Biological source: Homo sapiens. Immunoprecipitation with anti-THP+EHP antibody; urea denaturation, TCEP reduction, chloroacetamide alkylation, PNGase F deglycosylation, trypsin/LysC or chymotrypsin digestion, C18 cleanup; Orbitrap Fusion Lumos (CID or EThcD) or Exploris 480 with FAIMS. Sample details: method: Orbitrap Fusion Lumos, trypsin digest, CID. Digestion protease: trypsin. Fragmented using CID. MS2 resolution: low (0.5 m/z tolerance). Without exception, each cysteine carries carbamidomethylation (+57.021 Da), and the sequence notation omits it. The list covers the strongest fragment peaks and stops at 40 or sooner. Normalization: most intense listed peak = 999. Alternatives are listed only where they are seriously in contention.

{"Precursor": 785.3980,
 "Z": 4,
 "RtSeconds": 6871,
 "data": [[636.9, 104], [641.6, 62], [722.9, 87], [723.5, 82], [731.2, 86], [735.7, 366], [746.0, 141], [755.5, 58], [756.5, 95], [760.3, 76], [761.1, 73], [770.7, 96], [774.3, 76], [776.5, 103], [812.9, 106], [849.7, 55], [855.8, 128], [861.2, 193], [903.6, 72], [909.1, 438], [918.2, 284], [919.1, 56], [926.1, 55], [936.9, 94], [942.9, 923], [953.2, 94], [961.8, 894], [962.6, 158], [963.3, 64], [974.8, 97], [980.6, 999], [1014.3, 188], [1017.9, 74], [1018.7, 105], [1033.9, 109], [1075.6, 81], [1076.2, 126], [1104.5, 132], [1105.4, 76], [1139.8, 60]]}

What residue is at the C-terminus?
Lysine, K.

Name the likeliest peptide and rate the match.
1. VTITCQASQDISNYLNWYQQKPGKAPK | 0.99

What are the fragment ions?
y25(3+) (980.6), y24(3+) (942.9), y16(2+) (961.8), y23(3+) (909.1), y15(2+) (918.2), y14(2+) (861.2), b10 (1104.5), y21(3+) (812.9), y12(2+) (722.9), y18(2+) (1075.6), b10 13C (1105.4), b7 (774.3), y19(3+) (760.3), y16(3+) (641.6), y19(2+) (1139.8)